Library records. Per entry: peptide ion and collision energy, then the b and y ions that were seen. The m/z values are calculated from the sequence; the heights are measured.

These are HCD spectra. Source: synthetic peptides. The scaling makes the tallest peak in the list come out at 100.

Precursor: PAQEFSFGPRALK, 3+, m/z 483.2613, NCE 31
add_peak(147.113, 46) "y1"
add_peak(169.097, 63) "b2"
add_peak(260.197, 8) "y2"
add_peak(292.698, 6) "y5^2+"
add_peak(297.156, 37) "b3"
add_peak(321.208, 14) "y6^2+"
add_peak(331.234, 4) "y3"
add_peak(394.742, 20) "y7^2+"
add_peak(426.198, 38) "b4"
add_peak(438.259, 25) "y8^2+"
add_peak(487.335, 2) "y4"
add_peak(511.793, 36) "y9^2+"
add_peak(559.275, 13) "b10^2+"
add_peak(573.267, 11) "b5"
add_peak(576.314, 39) "y10^2+"
add_peak(584.388, 43) "y5"
add_peak(594.793, 20) "b11^2+"
add_peak(640.343, 47) "y11^2+"
add_peak(641.409, 94) "y6"
add_peak(651.336, 7) "b12^2+"
add_peak(675.862, 100) "y12^2+"
add_peak(788.478, 47) "y7"
add_peak(875.510, 58) "y8"
add_peak(1022.578, 39) "y9"
add_peak(1117.542, 2) "b10"
add_peak(1151.621, 26) "y10"

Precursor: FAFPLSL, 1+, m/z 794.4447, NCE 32
add_peak(132.102, 2) "y1"
add_peak(219.113, 29) "b2"
add_peak(219.134, 26) "y2"
add_peak(332.218, 11) "y3"
add_peak(366.181, 10) "b3"
add_peak(429.271, 100) "y4"
add_peak(463.234, 14) "b4"
add_peak(576.339, 23) "y5"
add_peak(663.350, 2) "b6"

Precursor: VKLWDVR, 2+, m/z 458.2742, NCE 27
add_peak(175.119, 5) "y1"
add_peak(228.171, 23) "b2"
add_peak(274.187, 71) "y2"
add_peak(341.255, 9) "b3"
add_peak(389.214, 6) "y3"
add_peak(408.740, 38) "y6^2+"
add_peak(575.294, 33) "y4"
add_peak(642.361, 10) "b5"
add_peak(688.378, 100) "y5"
add_peak(816.473, 5) "y6"

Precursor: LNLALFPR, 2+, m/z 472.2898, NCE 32
add_peak(175.119, 13) "y1"
add_peak(228.134, 100) "b2"
add_peak(272.172, 19) "y2"
add_peak(341.218, 18) "b3"
add_peak(412.255, 4) "b4"
add_peak(419.240, 34) "y3"
add_peak(532.324, 88) "y4"
add_peak(603.361, 97) "y5"
add_peak(716.445, 76) "y6"
add_peak(830.488, 24) "y7"

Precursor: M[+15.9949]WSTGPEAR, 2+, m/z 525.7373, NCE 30
add_peak(175.119, 4) "y1"
add_peak(246.156, 14) "y2"
add_peak(334.122, 31) "b2"
add_peak(421.154, 9) "b3"
add_peak(472.251, 12) "y4"
add_peak(529.273, 29) "y5"
add_peak(630.321, 45) "y6"
add_peak(717.353, 100) "y7"
add_peak(903.432, 16) "y8"

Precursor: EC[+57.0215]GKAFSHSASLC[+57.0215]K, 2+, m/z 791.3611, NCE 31
add_peak(147.113, 18) "y1"
add_peak(290.081, 29) "b2"
add_peak(307.143, 100) "y2"
add_peak(347.102, 7) "b3"
add_peak(420.228, 26) "y3"
add_peak(475.197, 7) "b4"
add_peak(507.260, 38) "y4"
add_peak(538.235, 5) "b10^2+"
add_peak(546.234, 27) "b5"
add_peak(554.266, 5) "y10^2+"
add_peak(578.297, 28) "y5"
add_peak(581.751, 10) "b11^2+"
add_peak(618.314, 13) "y11^2+"
add_peak(638.293, 10) "b12^2+"
add_peak(646.824, 36) "y12^2+"
add_peak(665.329, 44) "y6"
add_peak(693.302, 17) "b6"
add_peak(718.308, 21) "b13^2+"
add_peak(726.840, 36) "y13^2+"
add_peak(780.334, 5) "b7"
add_peak(802.388, 34) "y7"
add_peak(889.420, 68) "y8"
add_peak(917.393, 11) "b8"
add_peak(1004.425, 5) "b9"
add_peak(1036.488, 58) "y9"
add_peak(1075.463, 9) "b10"
add_peak(1107.525, 80) "y10"
add_peak(1162.495, 11) "b11"
add_peak(1235.620, 6) "y11"
add_peak(1275.579, 18) "b12"
add_peak(1292.642, 22) "y12"
add_peak(1435.609, 5) "b13"